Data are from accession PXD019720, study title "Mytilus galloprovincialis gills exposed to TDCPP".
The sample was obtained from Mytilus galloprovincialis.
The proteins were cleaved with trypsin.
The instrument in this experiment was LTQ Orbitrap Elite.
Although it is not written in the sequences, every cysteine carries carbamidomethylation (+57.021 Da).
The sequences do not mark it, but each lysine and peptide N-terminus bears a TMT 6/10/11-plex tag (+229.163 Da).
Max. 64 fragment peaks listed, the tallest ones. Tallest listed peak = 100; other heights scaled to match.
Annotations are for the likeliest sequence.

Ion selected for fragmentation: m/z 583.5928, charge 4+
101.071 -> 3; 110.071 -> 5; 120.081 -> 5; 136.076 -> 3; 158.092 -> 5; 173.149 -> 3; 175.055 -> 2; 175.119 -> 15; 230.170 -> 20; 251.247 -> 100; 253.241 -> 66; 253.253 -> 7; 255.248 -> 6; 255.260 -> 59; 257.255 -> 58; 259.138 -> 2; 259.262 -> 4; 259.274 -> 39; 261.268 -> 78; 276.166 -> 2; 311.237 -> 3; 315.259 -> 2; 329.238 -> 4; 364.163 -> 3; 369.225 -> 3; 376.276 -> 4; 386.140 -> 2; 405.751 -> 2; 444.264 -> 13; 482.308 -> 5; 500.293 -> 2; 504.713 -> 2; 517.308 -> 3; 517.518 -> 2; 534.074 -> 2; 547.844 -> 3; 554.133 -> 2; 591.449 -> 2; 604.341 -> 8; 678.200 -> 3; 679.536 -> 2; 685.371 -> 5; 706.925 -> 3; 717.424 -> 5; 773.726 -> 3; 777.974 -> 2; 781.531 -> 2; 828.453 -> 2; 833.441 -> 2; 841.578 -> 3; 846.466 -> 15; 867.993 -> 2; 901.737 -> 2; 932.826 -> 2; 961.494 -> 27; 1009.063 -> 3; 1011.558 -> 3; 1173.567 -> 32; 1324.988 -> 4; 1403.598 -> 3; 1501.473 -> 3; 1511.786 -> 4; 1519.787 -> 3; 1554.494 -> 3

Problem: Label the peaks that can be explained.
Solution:
175.119	y1 +R
276.166	y2 +T
517.308	y4 +LQ
604.341	y5 +S
717.424	y6 +L
846.466	y7 +E
961.494	y8 +D
1173.567	y10 +PD
329.238	b1 +V
444.264	b2 +D
158.092	y1-NH3
259.138	y2-NH3
828.453	y7-H2O
101.071	immonium Q
230.170	intact tag

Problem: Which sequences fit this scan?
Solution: VDKKPDDELSLQTR
Confidence: 99%

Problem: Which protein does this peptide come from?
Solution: Hydrocephalus-inducing protein (MGAL_10B001985, A0A8B6ER63), residues 1060 to 1073.

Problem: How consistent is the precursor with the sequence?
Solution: That is an error of +0.3 ppm, since the calculated m/z is 583.5926.